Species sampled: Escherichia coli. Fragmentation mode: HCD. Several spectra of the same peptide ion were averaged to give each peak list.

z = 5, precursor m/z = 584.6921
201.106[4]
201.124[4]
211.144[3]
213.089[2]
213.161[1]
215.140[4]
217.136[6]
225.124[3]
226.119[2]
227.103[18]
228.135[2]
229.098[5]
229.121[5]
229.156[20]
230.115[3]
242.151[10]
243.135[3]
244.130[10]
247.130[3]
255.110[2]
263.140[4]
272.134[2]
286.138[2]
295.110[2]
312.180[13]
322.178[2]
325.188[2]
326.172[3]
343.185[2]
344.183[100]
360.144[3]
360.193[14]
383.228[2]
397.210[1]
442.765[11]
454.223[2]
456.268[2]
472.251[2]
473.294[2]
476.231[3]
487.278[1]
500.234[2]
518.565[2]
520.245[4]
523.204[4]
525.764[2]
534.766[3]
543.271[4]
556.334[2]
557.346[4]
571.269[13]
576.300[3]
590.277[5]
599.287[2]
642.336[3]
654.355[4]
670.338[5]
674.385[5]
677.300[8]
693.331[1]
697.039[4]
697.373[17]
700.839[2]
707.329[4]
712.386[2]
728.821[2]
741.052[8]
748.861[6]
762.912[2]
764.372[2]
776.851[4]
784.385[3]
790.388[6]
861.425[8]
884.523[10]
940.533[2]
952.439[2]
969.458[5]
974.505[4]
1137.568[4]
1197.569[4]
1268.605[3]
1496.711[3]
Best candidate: DRPMAVNGQVEILPMMYLALSYDHR - 0.99
Monoisotopic mass: 2918.4241 Da
Share of listed intensity explained: 28%
Backbone bonds with an ion: 17 of 24
Protein match: Dihydrolipoyllysine-residue succinyltransferase component of 2-oxoglutarate dehydrogenase complex (sucB, P0AFG6)
Residues: 353-377
Stretches of unproven order: D1-R2, P3-M4, G8-Q9, P14-M15, Y22-D23, H24-R25
Peaks accounted for: 255.110 -> b2-NH3+, 272.134 -> b2+, 286.138 -> b5++, 312.180 -> y2+, 360.144 -> PMM internal, 476.231 -> b9-H2O++, 500.234 -> b4+, 523.204 -> PMMY internal, 525.764 -> b10-H2O++, 534.766 -> b10++, 543.271 -> a5+, 571.269 -> b5+, 590.277 -> y4+, 599.287 -> b11++, 642.336 -> a6+, 670.338 -> b6+, 677.300 -> y5+, 707.329 -> PMMYLA internal, 712.386 -> b13++, 748.861 -> y12++, 784.385 -> b7+, 790.388 -> y6+, 861.425 -> y7+, 952.439 -> b9-NH3+, 969.458 -> b9+, 974.505 -> y8+, 1137.568 -> y9+, 1197.569 -> b11+, 1268.605 -> y10+, 1496.711 -> y12+